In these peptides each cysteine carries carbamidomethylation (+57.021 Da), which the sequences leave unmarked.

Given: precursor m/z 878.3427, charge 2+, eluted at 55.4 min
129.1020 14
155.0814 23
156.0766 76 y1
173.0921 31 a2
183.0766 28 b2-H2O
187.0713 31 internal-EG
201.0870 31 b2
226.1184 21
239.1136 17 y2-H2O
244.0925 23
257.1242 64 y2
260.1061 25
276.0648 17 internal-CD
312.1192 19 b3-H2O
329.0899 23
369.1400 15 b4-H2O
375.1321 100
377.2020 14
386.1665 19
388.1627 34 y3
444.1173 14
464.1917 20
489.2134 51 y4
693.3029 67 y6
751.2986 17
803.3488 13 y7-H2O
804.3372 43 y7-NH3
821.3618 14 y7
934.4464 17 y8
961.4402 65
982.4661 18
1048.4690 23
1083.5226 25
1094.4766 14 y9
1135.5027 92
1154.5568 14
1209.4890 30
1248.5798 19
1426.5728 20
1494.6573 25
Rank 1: EAEGCDCLQGFTMTH (prob. 0.99)
Mods: only the fixed ones
Monoisotopic mass: 1754.6698 Da
Precursor error: +0.6 ppm
Cleavages seen: 9 of 14
Species: Phaeocystis antarctica
Precursor neutral mass: 1754.671 Da
Specificity: one end was not made by the enzyme
Stretches of unproven order: E1-A2, E3-D6, G10-F11

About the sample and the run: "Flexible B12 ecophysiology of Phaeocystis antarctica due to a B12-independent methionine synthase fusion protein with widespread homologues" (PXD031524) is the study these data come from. The sample was sourced from Phaeocystis antarctica. The digesting enzyme was trypsin. The spectra were recorded on Q Exactive.